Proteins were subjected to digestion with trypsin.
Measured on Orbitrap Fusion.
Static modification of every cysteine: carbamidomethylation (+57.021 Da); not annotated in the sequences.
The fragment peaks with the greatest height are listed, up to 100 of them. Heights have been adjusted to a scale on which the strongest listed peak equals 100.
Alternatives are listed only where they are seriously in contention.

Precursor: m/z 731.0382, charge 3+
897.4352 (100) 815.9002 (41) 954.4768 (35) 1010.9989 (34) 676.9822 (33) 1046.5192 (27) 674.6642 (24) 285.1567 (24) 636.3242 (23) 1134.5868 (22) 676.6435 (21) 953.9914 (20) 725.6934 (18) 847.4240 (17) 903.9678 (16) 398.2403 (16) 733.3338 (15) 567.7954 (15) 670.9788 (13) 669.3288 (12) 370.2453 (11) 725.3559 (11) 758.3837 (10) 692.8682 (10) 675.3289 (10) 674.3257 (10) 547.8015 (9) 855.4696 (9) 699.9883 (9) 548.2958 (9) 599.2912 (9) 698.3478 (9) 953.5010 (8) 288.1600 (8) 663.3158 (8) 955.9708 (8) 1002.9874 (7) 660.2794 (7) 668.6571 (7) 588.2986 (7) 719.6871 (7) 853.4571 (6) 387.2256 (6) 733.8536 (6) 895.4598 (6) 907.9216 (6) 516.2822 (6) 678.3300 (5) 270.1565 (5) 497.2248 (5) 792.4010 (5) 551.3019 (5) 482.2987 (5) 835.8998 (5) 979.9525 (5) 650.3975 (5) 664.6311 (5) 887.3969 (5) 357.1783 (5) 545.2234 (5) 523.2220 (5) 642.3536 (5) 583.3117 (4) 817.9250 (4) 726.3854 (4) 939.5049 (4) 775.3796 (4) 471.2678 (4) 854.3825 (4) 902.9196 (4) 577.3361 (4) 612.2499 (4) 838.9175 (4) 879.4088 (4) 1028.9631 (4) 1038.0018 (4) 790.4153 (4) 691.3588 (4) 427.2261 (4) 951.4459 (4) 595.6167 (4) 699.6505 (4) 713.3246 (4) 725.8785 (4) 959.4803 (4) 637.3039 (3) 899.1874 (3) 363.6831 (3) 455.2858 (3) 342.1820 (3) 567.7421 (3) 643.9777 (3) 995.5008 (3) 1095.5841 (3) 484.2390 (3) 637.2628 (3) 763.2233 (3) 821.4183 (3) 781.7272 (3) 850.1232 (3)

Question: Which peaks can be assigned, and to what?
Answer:
mz,ion
650.3975,y5
1134.5868,y10
567.7954,y10++
636.3242,y11++ +H
692.8682,y12++ +L
758.3837,y13++ +M
815.9002,y14++ +D
897.4352,y15++ +Y
953.9914,y16++ +L
1010.9989,y17++ +N
1046.5192,y18++ +A
285.1567,b3 +VAN
398.2403,b4 +L
1038.0018,y18-NH3++
370.2453,a4
725.3559,p-NH3+++
523.2220,int(LYDM)
725.6934,p-NH3+++ iso1

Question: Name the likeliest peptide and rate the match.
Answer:
* VANLYDMLHPNASDKFTVR (99%)

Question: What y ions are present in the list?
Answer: y5, y10, y11, y12, y13, y14, y15, y16, y17 and y18.

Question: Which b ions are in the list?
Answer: b3 and b4.

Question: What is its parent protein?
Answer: Alkyl hydroperoxide reductase subunit AhpC (Peroxiredoxin) (SAMN02927916_3043, A0ABY0LVU8, Flavobacterium anhuiense), residues 105 to 123 (not unique: other genes encoding it, 2).

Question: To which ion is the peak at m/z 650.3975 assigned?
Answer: Peak at m/z 650.3975, assigned y5: the last 5 residues (KFTVR), charge 1+.